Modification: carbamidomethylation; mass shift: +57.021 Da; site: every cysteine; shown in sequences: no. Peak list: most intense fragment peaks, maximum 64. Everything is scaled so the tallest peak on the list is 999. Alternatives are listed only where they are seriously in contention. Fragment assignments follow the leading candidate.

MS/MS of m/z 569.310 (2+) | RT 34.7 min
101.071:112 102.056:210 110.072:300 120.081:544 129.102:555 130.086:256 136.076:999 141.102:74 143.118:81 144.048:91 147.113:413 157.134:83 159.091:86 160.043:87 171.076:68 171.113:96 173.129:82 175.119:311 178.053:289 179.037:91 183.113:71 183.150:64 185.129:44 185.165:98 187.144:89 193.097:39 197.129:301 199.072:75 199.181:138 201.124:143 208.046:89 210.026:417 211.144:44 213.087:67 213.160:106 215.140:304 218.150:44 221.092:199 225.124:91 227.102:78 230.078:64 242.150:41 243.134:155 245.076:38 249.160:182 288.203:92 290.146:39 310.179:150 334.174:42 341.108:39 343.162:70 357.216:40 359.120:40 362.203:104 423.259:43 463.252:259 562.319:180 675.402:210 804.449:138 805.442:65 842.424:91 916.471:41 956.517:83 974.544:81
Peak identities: 147.113 is y1 +K, 218.150 is y2 +A, 362.203 is y4 +GS, 463.252 is y5 +T, 562.319 is y6 +V, 675.402 is y7 +L, 804.449 is y8 +E, 974.544 is y10 +GL, 221.092 is b2 +YG, 334.174 is b3 +L, 129.102 is y1-H2O, 130.086 is y1-NH3, 201.124 is y2-NH3, 193.097 is a2, 102.056 is immonium E, 136.076 is immonium Y
Peptide: YGLELVTGSAK [firm, 99%]
Mods: none | Chemical formula: C51H84N12O17 | Bonds covered: 9 of 10 | From protein: Cilia- and flagella-associated protein 61 (CFAP61, Q8NHU2) | Organism: Homo sapiens | Order not shown by the fragments: G8-S9

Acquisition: Species of origin: Homo sapiens. Sample conditions: material: ejaculated spermatozoa. Spectra were acquired by HCD fragmentation.